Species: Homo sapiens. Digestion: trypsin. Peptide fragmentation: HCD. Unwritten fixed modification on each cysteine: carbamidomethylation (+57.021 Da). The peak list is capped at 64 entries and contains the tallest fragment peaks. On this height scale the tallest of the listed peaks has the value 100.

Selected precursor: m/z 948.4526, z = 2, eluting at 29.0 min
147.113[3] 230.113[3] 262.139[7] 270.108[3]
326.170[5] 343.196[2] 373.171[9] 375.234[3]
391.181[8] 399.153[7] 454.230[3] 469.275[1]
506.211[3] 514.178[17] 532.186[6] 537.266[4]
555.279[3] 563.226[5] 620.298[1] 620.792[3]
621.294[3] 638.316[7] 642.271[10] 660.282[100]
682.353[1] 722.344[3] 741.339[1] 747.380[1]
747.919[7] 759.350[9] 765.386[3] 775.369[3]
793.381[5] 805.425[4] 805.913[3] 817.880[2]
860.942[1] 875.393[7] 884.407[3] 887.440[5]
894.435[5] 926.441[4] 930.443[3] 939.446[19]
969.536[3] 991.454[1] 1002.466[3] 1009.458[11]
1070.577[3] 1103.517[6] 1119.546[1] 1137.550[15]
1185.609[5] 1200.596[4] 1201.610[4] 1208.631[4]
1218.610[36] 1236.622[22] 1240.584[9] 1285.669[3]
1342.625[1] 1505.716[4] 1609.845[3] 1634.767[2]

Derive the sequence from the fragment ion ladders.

Precursor m/z 948.4526 at 2+ works out to 1894.891 Da neutral mass.

y ladder, starting at 19.018 for water plus a proton, read from the C-terminus:
y1 147.113: +128.095 = K
y2 262.139: +115.026 = D
y3 391.181: +129.042 = E
y4 506.211: +115.030 = D
y5 563.226: +57.015 = G
y6 660.282: +97.056 = P
y7 759.350: +99.068 = V
y8 887.440: +128.090 = K
y9 1002.466: +115.026 = D
y10 1103.517: +101.051 = T
y11 1240.584: +137.067 = H
Taking the last y ion from MH+ leaves 655.31 = a gap that this step does not resolve

The b series goes from the N-terminus, and its starting value is a proton (1.007):
b ion 326.170: +325.163 = a gap that this step does not resolve
b ion 454.230: +128.060 = Q
b ion 555.279: +101.049 = T
b ion 793.381: +238.102 = a gap that may be H + T (this step gives no order)
b ion 894.435: +101.054 = T
b ion 1009.458: +115.023 = D
b ion 1137.550: +128.092 = K
b ion 1236.622: +99.072 = V
b ion 1505.716: +269.094 = a gap that this step does not resolve
b ion 1634.767: +129.051 = E
Subtracting water and the last b ion from MH+: 243.12 = a gap that may be D + K, or G + W, or R + S (this step gives no order)

Between the cleavages of b 555.279 and y 1240.584, by the precursor mass: 101.04 = T

These steps get as far as <325.163>QTTHTDKVPGDEDK, leaving the gaps open.

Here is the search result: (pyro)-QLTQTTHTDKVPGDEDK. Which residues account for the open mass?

325.163 = (pyro)-QLT (calculated 325.164)
Peptide mass: 1894.891 Da (calculated).

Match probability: 99%
Assignments:
y1	147.113
int(TQ)	230.113
y2	262.139
int(PGD)	270.108
b3	326.170
int(LTQ)	343.196
y3-H2O	373.171
y3	391.181
int(PGDE)	399.153
b4	454.230
y4	506.211
int(PGDED)	514.178
b5-H2O	537.266
b5	555.279
y5	563.226
y11(2+)	620.792
y11(2+) M+1	621.294
b6-H2O	638.316
y6-H2O	642.271
y6	660.282
y7-H2O	741.339
y7	759.350
a7	765.386
b7-H2O	775.369
b7	793.381
b15(2+)	817.880
b16(2+)	875.393
y16-NH3(2+)	884.407
y8	887.440
b8	894.435
prec-H2O(2+)	939.446
b9-H2O	991.454
y9	1002.466
b9	1009.458
y10	1103.517
b10-H2O	1119.546
b10	1137.550
a11	1208.631
b11-H2O	1218.610
b11	1236.622
y11	1240.584
b14	1505.716
b15	1634.767
Likely interfering peptide: ASQPDLVDTPTSSKPQPK, 2+, precursor 948.49. Ions: y4 469.275, y9 969.536, y10 1070.577, y11 1185.609, y15 1609.845